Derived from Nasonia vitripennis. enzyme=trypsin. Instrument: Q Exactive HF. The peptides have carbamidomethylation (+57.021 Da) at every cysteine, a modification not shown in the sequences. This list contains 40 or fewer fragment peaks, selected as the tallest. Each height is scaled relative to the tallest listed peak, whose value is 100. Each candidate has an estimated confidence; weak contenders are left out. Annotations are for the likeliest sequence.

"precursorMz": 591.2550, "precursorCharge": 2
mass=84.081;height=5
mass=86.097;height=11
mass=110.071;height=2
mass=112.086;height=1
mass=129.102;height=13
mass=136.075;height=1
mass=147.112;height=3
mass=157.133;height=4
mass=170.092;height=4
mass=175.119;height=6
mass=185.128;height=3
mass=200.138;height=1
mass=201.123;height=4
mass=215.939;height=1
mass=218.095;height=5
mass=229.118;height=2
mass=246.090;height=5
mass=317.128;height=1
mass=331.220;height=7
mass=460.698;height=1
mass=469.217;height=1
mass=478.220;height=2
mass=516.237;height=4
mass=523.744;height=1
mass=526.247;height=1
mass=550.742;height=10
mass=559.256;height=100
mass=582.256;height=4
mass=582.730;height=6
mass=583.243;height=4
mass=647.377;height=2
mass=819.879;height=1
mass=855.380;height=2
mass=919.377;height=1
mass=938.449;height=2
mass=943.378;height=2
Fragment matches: 175.119 y1 +R | 331.220 y2 +R | 246.090 b2 +NM | 317.128 b3 +A | 919.377 y7-NH3 | 218.095 a2 | 559.256 precursor-CH4SO++ | 582.256 precursor-H2O++ | 112.086 imm(R-NH3)
Top hit: NMAEEM(ox)ERR
How sure: 90%
PTMs: oxidation on M6 | Molecular formula: C44H76N16O18S2 | Calculated monoisotopic mass: 1180.4965 Da | Precursor error: -0.9 ppm | Matched intensity: 58% | Cleavages seen: 4 of 8 | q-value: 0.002